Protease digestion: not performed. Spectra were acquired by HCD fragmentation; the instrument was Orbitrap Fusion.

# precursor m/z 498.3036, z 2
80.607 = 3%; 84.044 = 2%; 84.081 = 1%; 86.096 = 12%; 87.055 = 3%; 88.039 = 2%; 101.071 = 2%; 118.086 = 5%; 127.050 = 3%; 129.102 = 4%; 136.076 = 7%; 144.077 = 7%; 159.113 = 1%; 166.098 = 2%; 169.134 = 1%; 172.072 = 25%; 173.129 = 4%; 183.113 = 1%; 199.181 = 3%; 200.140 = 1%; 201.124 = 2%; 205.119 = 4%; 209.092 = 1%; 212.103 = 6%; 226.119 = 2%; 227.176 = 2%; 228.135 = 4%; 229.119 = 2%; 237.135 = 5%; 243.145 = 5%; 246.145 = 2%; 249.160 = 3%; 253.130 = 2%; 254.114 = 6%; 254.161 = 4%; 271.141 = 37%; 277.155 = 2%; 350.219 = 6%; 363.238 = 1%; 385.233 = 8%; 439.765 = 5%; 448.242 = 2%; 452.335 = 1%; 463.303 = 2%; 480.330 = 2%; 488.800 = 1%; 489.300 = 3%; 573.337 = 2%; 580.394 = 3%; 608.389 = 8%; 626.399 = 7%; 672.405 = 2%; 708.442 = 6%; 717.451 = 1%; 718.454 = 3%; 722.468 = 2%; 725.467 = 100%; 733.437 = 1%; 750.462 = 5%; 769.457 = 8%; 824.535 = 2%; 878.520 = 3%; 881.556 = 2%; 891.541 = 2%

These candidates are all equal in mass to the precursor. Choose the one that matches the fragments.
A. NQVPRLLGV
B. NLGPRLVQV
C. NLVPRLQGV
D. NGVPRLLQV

D, peptide NGVPRLLQV.

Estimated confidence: 99%
Annotated peaks: 84.044 [Q-NH3 immonium] | 86.096 [L/I immonium] | 87.055 [a1] | 101.071 [Q immonium] | 118.086 [y1] | 144.077 [a2] | 172.072 [b2] | 199.181 [LL-CO internal] | 227.176 [LL internal] | 228.135 [y2-H2O] | 229.119 [y2-NH3] | 243.145 [a3] | 246.145 [y2] | 253.130 [b3-H2O] | 254.114 [b3-NH3] | 254.161 [PR internal] | 271.141 [b3] | 363.238 [y6++] | 439.765 [b8++] | 480.330 [PRLL internal] | 489.300 [precursor-H2O++] | 608.389 [PRLLQ internal] | 708.442 [y6-NH3] | 722.468 [a7] | 725.467 [y6] | 733.437 [b7-NH3] | 750.462 [b7] | 824.535 [y7] | 878.520 [b8] | 881.556 [y8]